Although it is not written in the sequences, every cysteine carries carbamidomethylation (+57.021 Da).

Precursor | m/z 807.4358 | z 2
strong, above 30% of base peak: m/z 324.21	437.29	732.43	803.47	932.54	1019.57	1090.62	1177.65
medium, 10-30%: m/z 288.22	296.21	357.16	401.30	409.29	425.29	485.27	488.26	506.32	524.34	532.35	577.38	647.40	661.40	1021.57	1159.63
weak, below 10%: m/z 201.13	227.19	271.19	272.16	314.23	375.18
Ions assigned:
y2: 288.22
y3: 401.30
y4: 532.35
y5: 661.40
y6: 732.43
y7: 803.47
y8: 932.54
y9: 1019.57
y10: 1090.62
y11: 1177.65
b3: 324.21
b4: 437.29
b5: 524.34
y2-NH3: 271.19
y11-H2O: 1159.63
b5-H2O: 506.32
b6-H2O: 577.38
a3: 296.21
a4: 409.29
Best candidate: [Gln->pyro-Glu]-QVLLSASEAAEMILR
Reliability: 99%
Modifications: cyclisation to pyroglutamate on the N-terminus
Chemical formula: C70H120N18O23S
Theoretical neutral mass: 1612.8494 Da
Precursor error: +4.7 ppm
Intensity explained: 84%
Cleavages seen: 11 of 14
From protein: T-complex protein 1 subunit beta (CCT2, A0A671W8P1)
Location: 502-516
Neutral mass: 1612.857 Da
Stretches of unproven order: Q1-L3, L14-R15

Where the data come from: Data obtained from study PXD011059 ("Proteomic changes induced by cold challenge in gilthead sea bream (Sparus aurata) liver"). The sample material stems from Sparus aurata. Sample details: material: liver (pool of three fish); time: t1 (end of 4-week cooling to 11 °C); medium: experimental feed formulation; setting: recirculating aquaculture system tanks; extract: urea/thiourea/CHAPS protein extract, filter-aided tryptic digest. Protease used: trypsin. The instrument in this experiment was Q-Tof Ultima. Expect fragment mass errors of up to 0.5 m/z.